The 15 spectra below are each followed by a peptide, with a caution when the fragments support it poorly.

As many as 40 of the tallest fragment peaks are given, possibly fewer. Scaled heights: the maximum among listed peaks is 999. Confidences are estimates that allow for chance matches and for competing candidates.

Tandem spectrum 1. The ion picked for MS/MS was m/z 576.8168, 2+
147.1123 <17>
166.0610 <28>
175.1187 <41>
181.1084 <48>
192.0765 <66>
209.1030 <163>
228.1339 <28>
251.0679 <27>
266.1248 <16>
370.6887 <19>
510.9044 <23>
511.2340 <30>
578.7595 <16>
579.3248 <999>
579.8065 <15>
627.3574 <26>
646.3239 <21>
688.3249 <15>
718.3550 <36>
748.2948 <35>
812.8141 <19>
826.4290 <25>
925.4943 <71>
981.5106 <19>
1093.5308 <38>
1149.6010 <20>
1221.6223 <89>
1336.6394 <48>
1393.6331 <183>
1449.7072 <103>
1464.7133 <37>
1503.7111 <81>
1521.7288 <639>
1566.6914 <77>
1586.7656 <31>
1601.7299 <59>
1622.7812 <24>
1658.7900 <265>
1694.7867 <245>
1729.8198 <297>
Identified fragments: none made
Call: unassigned

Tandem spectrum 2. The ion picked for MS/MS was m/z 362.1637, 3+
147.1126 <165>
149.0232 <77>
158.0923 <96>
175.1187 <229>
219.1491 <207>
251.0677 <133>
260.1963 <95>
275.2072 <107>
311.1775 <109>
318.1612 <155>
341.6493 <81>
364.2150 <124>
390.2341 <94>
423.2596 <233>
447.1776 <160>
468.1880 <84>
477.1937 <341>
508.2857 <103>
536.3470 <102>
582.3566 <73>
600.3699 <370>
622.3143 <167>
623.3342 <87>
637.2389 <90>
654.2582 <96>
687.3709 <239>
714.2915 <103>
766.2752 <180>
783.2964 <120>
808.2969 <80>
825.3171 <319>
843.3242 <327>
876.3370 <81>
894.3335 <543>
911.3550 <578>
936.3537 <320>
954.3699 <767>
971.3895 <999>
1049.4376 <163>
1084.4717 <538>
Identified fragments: 175.1187 [y1]; 714.2915 [y5]; 843.3242 [y6]; 971.3895 [y7]; 158.0923 [y1-NH3]; 825.3171 [y6-H2O]; 954.3699 [y7-NH3]; 477.1937 [y7-H2O 2+]; 1084.4717 [precursor]
Call: LQEEMLQR with a calcium ion in place of two protons (+37.947 Da) (unlocalised) 0.90
Protein: Vimentin (VIM, P08670)

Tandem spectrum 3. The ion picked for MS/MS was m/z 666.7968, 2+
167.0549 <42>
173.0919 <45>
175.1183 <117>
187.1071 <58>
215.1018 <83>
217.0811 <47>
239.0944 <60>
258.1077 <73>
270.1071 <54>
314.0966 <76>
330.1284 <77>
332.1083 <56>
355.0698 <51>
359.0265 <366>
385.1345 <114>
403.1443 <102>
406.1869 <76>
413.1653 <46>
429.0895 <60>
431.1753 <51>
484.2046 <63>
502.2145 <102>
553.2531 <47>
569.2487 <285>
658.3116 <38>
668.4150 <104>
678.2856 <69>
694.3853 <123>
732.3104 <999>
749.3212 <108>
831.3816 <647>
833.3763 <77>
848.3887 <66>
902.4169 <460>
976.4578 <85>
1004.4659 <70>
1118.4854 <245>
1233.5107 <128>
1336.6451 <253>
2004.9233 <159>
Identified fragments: 175.1183 [y1]; 406.1869 [y3]; 569.2487 [y4]; 732.3104 [y5]; 831.3816 [y6]; 902.4169 [y7]; 1118.4854 [y9]; 215.1018 [b2]; 330.1284 [b3]; 431.1753 [b4]; 502.2145 [b5]; 413.1653 [b4-H2O]; 484.2046 [b5-H2O]; 187.1071 [a2]; 173.0919 [internal TA]; 217.0811 [internal DT]
Call: AE[Methyl]DTAVYYC[Carbamidomethyl]AR 0.90
Theoretical neutral mass: 1331.5816 Da
Explained intensity: 59%

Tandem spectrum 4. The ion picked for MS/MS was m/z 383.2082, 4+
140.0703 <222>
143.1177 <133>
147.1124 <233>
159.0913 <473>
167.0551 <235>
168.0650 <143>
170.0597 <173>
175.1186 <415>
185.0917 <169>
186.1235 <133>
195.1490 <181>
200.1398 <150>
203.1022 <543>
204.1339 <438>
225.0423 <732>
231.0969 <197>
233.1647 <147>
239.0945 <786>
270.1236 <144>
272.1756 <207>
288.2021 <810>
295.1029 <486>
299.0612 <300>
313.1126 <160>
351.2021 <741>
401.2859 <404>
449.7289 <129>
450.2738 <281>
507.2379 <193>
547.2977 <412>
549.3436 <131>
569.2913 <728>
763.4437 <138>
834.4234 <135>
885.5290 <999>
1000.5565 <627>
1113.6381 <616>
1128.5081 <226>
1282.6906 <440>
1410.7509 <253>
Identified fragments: 147.1124 [y1]; 204.1339 [y2]; 351.2021 [y3]; 450.2738 [y4]; 549.3436 [y5]; 885.5290 [y8]; 1000.5565 [y9]; 1113.6381 [y10]; 231.0969 [b2]; 186.1235 [y2-H2O]; 1282.6906 [y11-NH3]; 1410.7509 [y12-H2O]; 203.1022 [a2]; 200.1398 [internal GK[Methyl]]; 159.0913 [imm. W]
Call: TEWLDGK[Methyl]HVVFGK 0.85; else anything else 0.15
Theoretical neutral mass: 1528.8038 Da
Explained intensity: 44%
Protein: Peptidyl-prolyl cis-trans isomerase A (PPIA, P62937)

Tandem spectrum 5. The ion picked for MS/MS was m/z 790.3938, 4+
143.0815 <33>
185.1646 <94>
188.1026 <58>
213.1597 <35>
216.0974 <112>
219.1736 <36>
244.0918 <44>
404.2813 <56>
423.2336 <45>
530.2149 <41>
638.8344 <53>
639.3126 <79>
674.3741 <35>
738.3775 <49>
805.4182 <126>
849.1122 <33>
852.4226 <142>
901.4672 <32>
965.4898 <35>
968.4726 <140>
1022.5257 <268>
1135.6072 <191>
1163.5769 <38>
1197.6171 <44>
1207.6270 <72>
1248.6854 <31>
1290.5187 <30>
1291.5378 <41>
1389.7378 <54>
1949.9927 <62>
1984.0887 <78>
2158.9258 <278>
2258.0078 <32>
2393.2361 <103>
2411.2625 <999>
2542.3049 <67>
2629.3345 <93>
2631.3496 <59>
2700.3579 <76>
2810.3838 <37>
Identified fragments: 423.2336 [y3]; 639.3126 [y5]; 738.3775 [y6]; 852.4226 [y7]; 1022.5257 [y9]; 1135.6072 [y10]; 1248.6854 [y11]; 1984.0887 [y18]; 2411.2625 [y22]; 2542.3049 [y23]; 2629.3345 [y24]; 2700.3579 [y25]; 216.0974 [b2]; 530.2149 [b5]; 2393.2361 [y22-H2O]; 1197.6171 [y22-NH3 2+]; 188.1026 [a2]; 143.0815 [internal AA]; 244.0918 [internal DQ]
Call: NTDQASMPDNTAAQK[Methyl]VSHLLGINVTDFTR 0.70; else NTDQASMPD[Methyl]NTAAQKVSHLLGINVTDFTR 0.05; else anything else 0.25
These differ only in where the modification sits.

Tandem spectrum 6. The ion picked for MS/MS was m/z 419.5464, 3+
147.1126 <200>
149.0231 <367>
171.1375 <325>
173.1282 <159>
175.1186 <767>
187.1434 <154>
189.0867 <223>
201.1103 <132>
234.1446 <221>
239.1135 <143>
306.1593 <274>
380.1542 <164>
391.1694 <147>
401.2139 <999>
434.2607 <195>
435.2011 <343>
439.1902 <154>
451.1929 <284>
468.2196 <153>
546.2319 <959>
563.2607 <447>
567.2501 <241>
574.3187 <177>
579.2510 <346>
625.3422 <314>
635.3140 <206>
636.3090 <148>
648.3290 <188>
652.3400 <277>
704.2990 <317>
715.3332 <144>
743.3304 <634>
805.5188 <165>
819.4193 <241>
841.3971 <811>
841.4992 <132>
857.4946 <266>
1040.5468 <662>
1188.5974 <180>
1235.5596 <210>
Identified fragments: none made
Call: no peptide assigned

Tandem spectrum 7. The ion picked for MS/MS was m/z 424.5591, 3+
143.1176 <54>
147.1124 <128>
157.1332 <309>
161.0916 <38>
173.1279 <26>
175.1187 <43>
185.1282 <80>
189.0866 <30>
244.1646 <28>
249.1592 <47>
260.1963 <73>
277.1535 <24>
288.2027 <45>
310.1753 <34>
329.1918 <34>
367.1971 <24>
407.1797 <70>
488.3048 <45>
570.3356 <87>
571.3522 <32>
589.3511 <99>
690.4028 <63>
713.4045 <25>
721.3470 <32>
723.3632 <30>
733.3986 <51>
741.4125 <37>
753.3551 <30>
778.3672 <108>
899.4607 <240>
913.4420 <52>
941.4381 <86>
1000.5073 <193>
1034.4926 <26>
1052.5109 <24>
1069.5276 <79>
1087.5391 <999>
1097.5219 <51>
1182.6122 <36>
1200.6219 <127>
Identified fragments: 147.1124 [y1]; 310.1753 [y2]; 367.1971 [y3]; 899.4607 [y8]; 1000.5073 [y9]; 1087.5391 [y10]; 1200.6219 [y11]; 185.1282 [b2]; 1069.5276 [y10-H2O]; 1182.6122 [y11-H2O]; 157.1332 [a2]; 244.1646 [a3]; 161.0916 [internal ST-CO]; 189.0866 [internal ST]
Call: ALSTGEK[Methyl]GFGYK 0.85; else anything else 0.15
Theoretical neutral mass: 1270.6558 Da
Explained intensity: 64%
Protein: Peptidyl-prolyl cis-trans isomerase A (PPIA, P62937)

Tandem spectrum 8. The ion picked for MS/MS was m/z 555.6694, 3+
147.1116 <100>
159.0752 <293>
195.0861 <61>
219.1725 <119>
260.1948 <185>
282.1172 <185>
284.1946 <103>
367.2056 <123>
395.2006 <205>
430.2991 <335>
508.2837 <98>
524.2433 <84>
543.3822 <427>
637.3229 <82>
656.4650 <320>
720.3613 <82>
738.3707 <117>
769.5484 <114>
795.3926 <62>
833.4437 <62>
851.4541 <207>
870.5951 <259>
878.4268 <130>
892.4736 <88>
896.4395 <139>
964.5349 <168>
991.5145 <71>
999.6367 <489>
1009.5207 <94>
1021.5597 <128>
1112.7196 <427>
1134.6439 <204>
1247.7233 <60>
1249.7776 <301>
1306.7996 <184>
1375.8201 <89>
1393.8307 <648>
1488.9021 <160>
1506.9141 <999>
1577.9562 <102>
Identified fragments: none made
Call: none found

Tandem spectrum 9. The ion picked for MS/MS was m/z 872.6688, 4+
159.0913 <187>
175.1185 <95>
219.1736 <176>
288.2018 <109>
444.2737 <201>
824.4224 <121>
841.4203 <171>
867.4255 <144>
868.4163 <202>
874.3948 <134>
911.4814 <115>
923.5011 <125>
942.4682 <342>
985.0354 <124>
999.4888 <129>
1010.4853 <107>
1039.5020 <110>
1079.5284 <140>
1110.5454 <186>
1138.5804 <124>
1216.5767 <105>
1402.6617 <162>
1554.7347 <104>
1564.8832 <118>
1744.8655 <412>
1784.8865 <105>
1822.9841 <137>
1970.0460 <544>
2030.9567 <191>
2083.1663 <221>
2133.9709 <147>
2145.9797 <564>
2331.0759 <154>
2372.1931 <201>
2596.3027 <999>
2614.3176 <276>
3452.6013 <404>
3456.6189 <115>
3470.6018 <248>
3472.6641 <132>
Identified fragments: 175.1185 [y1]; 288.2018 [y2]; 841.4203 [y6]; 942.4682 [y7]; 1079.5284 [y8]; 1216.5767 [y9]; 1402.6617 [y10]; 824.4224 [b7]; 923.5011 [b8]; 1138.5804 [b10]; 1554.7347 [b13]; 2030.9567 [y15-H2O]; 2145.9797 [y16-H2O]; 868.4163 [precursor-NH3 4+]; 159.0913 [imm. W]
Call: YPIE[Methyl]HGIVTNWDDM[Oxidation]EK[Methyl]IWHHTFYNELR 0.25; else YPIE[Methyl]HGIVTNWDDM[Oxidation]E[Methyl]KIWHHTFYNELR 0.05; else anything else 0.70
These differ only in where the modification sits.

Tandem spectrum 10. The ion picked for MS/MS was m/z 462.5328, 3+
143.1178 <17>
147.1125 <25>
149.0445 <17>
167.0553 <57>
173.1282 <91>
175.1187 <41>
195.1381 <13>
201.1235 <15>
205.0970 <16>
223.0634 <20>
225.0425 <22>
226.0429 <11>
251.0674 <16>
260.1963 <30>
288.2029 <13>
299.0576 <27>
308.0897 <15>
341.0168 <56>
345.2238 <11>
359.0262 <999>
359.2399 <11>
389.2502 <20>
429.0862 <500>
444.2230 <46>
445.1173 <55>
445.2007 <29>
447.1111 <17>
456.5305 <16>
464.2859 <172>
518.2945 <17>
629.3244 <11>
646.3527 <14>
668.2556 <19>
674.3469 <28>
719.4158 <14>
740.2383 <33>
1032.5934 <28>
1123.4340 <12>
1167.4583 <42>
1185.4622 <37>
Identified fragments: 175.1187 [y1]; 288.2029 [y2]; 389.2502 [y3]; 518.2945 [y4]; 646.3527 [y5]; 1185.4622 [y9]; 201.1235 [b2]; 740.2383 [b6]; 629.3244 [y5-NH3]; 1167.4583 [y9-H2O]; 173.1282 [a2]; 456.5305 [precursor-H2O 3+]
Call: SLEEQDQETLR with a calcium ion in place of two protons (+37.947 Da); the site is not settled 0.40; else anything else 0.60

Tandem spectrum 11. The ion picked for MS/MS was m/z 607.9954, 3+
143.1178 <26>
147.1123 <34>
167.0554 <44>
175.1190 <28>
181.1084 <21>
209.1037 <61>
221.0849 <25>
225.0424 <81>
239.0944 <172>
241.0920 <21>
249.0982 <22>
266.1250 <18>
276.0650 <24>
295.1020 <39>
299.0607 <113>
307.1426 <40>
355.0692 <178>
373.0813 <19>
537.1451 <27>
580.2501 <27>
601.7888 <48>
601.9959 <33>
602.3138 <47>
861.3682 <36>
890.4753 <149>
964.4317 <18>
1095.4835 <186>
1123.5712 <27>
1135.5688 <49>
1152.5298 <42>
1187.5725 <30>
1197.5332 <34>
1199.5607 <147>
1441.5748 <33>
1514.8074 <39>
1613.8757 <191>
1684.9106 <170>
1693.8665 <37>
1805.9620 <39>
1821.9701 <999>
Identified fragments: none made
Call: not identified

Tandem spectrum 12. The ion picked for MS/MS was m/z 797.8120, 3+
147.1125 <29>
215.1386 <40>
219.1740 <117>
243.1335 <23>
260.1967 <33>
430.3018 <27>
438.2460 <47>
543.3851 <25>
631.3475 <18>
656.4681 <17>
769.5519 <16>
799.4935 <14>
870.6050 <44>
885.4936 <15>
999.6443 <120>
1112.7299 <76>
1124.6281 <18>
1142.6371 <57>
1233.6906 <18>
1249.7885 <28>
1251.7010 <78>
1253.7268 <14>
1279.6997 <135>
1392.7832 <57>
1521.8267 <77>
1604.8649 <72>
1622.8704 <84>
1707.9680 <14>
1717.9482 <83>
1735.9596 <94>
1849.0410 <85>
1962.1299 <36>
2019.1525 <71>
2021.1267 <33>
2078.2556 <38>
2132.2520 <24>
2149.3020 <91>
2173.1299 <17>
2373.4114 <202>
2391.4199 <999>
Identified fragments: none made
Call: none found

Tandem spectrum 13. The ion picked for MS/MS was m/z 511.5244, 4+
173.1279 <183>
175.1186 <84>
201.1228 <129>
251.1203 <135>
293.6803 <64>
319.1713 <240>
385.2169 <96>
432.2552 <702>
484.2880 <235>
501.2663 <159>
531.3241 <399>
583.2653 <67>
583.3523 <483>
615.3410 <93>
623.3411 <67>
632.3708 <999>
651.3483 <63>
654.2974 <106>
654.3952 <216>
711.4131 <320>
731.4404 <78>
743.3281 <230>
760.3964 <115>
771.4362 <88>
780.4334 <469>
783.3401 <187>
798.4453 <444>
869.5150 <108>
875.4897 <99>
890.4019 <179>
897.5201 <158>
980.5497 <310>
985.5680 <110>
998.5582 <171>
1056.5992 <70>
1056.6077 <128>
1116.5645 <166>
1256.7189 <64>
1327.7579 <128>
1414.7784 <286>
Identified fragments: 623.3411 [y5]; 760.3964 [y6]; 1116.5645 [y9]; 501.2663 [b4]; 201.1228 [y2-NH3]
Call: TEK[Methyl]QLEAIDQLHLEYAK 0.30; else TE[Methyl]KQLEAIDQLHLEYAK 0.05; else anything else 0.65
These differ only in where the modification sits.

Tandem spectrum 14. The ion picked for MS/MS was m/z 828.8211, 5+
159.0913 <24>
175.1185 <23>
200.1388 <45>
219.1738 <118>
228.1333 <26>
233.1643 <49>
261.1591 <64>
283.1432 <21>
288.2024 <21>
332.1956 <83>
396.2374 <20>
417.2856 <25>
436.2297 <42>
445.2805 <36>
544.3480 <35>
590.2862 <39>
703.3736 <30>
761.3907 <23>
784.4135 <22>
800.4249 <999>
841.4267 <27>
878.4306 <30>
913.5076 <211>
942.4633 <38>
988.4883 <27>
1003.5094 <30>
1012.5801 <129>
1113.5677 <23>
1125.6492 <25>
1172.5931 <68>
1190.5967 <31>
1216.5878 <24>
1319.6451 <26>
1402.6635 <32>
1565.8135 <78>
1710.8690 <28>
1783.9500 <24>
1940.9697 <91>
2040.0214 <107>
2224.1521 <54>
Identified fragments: 175.1185 [y1]; 288.2024 [y2]; 841.4267 [y6]; 942.4633 [y7]; 1216.5878 [y9]; 1402.6635 [y10]; 228.1333 [b2]; 878.4306 [y13-NH3 2+]; 200.1388 [a2]; 159.0913 [imm. W]
Call: [Carbamidomethyl]-GILTLKYPIEHGIITNWDDMEKIWHHTFYNELR 0.25; else anything else 0.75

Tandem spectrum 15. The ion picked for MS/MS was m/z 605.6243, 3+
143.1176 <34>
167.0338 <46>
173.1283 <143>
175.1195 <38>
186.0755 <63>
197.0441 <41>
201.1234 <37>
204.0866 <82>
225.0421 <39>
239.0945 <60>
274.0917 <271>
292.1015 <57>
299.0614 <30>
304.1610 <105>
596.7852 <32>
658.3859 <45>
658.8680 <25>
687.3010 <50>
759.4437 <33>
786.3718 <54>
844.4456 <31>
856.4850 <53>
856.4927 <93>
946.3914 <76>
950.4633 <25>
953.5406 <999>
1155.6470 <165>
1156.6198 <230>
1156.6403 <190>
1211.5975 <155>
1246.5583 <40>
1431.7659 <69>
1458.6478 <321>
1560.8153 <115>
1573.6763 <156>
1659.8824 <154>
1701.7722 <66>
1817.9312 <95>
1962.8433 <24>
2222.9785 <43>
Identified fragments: 175.1195 [y1]; 304.1610 [y2]; 946.3914 [y7]; 1246.5583 [y10]; 1458.6478 [y12]; 1573.6763 [y13]; 1701.7722 [y14]
Call: IKDPDASK[Methyl]PEDWDER 0.80; else anything else 0.20

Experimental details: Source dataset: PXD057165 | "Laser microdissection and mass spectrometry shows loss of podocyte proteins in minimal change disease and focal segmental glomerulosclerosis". Sample source (organism): Homo sapiens. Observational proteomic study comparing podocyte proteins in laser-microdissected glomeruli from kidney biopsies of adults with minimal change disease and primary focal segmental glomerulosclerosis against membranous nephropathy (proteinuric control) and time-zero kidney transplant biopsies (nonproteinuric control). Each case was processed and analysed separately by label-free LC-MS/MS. Protease used: trypsin. Instrument of acquisition: Q Exactive.